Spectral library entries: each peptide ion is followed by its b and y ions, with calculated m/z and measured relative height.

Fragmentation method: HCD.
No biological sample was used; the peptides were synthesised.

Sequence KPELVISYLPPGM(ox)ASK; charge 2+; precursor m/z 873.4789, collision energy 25
147.113 : 3 <y1>
226.155 : 13 <b2>
234.145 : 5 <y2>
305.182 : 4 <y3>
355.198 : 5 <b3>
468.282 : 11 <b4>
567.350 : 27 <b5>
606.292 : 7 <y6>
680.434 : 25 <b6>
703.344 : 100 <y7>
767.466 : 9 <b7>
800.426 : 2 <b15++>
809.431 : 4 <y15++>
816.428 : 11 <y8>
930.529 : 12 <b8>
979.492 : 9 <y9>
1043.614 : 71 <b9>
1066.524 : 26 <y10>
1140.666 : 4 <b10>
1179.608 : 21 <y11>
1278.676 : 7 <y12>
1391.760 : 3 <y13>
1520.803 : 7 <y14>
1617.856 : 2 <y15>

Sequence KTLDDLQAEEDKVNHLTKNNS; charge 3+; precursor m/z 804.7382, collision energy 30
220.093 : 25 <y2>
230.150 : 78 <b2>
334.136 : 41 <y3>
343.234 : 26 <b3>
407.214 : 12 <y7++>
407.719 : 11 <b7++>
443.237 : 7 <b8++>
458.261 : 66 <b4>
462.231 : 83 <y4>
464.236 : 20 <y8++>
513.770 : 6 <y9++>
563.278 : 100 <y5>
573.288 : 55 <b5>
577.817 : 35 <y10++>
635.331 : 14 <y11++>
676.362 : 52 <y6>
686.372 : 47 <b6>
699.852 : 14 <y12++>
743.375 : 29 <b13++>
764.374 : 37 <y13++>
799.892 : 37 <y14++>
800.397 : 47 <b14++>
813.421 : 52 <y7>
814.430 : 65 <b7>
863.921 : 24 <y15++>
868.926 : 44 <b15++>
885.468 : 29 <b8>
920.463 : 44 <y16++>
925.468 : 71 <b16++>
927.464 : 49 <y8>
975.992 : 34 <b17++>
977.977 : 40 <y17++>
1014.510 : 21 <b9>
1026.533 : 23 <y9>
1035.490 : 45 <y18++>
1040.039 : 37 <b18++>
1092.032 : 62 <y19++>
1097.061 : 12 <b19++>
1142.556 : 73 <y20++>
1143.553 : 33 <b10>
1154.628 : 12 <y10>
1258.580 : 28 <b11>
1269.655 : 11 <y11>

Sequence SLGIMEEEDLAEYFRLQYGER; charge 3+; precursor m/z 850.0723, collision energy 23
175.119 : 2 <y1>
201.123 : 16 <b2>
258.145 : 27 <b3>
371.229 : 15 <b4>
461.249 : 1 <y7++>
502.269 : 5 <b5>
534.783 : 2 <y8++>
616.315 : 3 <y9++>
631.312 : 2 <b6>
680.836 : 2 <y10++>
716.354 : 6 <y11++>
760.355 : 2 <b7>
772.896 : 6 <y12++>
830.410 : 9 <y13++>
894.931 : 15 <y14++>
959.453 : 26 <y15++>
1004.424 : 1 <b9>
1023.974 : 46 <y16++>
1089.494 : 100 <y17++>
1146.036 : 6 <y18++>
1174.547 : 47 <y19++>

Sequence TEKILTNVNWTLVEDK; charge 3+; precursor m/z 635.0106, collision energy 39
147.113 : 100 <y1>
231.098 : 19 <b2>
262.140 : 67 <y2>
359.193 : 20 <b3>
391.182 : 37 <y3>
472.277 : 31 <b4>
490.251 : 43 <y4>
585.361 : 16 <b5>
600.325 : 6 <b10++>
603.335 : 34 <y5>
686.408 : 9 <b6>
704.383 : 42 <y6>
800.451 : 17 <b7>
890.462 : 17 <y7>
899.520 : 7 <b8>
1004.505 : 14 <y8>

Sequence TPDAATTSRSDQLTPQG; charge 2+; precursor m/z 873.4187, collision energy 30
199.108 : 5 <b2>
204.098 : 8 <y2>
301.151 : 100 <y3>
314.135 : 4 <b3>
385.172 : 6 <b4>
402.198 : 10 <y4>
456.209 : 5 <b5>
552.252 : 3 <b11++>
616.281 : 6 <b12++>
672.823 : 6 <b13++>
723.347 : 4 <b14++>
1088.533 : 4 <y10>
1103.496 : 4 <b11>
1189.581 : 3 <y11>
1231.555 : 3 <b12>
1290.628 : 8 <y12>
1344.639 : 13 <b13>
1361.666 : 5 <y13>
1445.687 : 41 <b14>